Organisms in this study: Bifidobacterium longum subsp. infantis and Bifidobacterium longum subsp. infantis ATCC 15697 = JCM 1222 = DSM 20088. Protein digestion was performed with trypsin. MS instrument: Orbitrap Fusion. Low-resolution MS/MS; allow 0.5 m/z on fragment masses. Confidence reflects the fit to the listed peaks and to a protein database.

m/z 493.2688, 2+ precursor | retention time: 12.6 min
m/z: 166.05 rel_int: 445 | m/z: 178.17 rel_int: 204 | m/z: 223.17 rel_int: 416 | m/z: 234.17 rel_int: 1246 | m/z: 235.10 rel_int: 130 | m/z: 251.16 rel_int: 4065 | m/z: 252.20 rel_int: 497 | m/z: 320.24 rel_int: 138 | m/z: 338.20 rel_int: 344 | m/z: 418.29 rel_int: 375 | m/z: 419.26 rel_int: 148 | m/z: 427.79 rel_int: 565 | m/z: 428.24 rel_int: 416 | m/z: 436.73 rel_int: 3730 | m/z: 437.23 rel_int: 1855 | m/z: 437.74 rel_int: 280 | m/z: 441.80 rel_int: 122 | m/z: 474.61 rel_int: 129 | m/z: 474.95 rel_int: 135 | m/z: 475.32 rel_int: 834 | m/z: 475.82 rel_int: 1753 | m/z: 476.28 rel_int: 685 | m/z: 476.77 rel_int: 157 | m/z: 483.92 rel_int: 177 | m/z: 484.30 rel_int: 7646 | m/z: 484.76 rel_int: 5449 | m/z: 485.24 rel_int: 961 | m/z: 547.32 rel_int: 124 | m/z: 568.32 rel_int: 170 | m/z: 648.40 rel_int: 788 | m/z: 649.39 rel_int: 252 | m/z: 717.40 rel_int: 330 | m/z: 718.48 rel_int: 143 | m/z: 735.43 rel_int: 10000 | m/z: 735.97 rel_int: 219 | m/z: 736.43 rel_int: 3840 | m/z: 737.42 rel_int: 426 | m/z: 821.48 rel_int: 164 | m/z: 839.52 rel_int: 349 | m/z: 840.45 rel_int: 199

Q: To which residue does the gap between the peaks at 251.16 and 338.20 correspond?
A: With a residue mass of 87.03, serine (S) matches the gap of 87.04.

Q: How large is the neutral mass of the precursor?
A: The m/z less the proton mass (1.00728), all multiplied by 2, is 984.523 Da.

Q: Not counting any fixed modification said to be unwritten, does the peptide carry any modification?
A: No, none to report.

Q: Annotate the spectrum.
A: 418.29 -> y4, 648.40 -> y6 +TE, 735.43 -> y7 +S, 436.73 -> y8^2 +H, 251.16 -> b2 +IH, 338.20 -> b3 +S, 568.32 -> b5 +TE, 839.52 -> b8 +SLA, 717.40 -> y7-18, 427.79 -> y8-18^2, 234.17 -> b2-17, 320.24 -> b3-18, 821.48 -> b8-18, 223.17 -> a2, 484.30 -> prec-18^2, 419.26 -> y4 M+1, 649.39 -> y6 M+1, 840.45 -> b8 M+1

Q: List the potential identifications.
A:
1. IHSTESLAK, firm

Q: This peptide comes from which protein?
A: ATP synthase gamma chain (atpG, B7GTZ2, Bifidobacterium longum), residues 11 to 19.

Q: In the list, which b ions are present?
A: b2, b3, b5 and b8.

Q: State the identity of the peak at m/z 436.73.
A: The ion y8^2 accounts for m/z 436.73: the last 8 residues (HSTESLAK), charge 2+.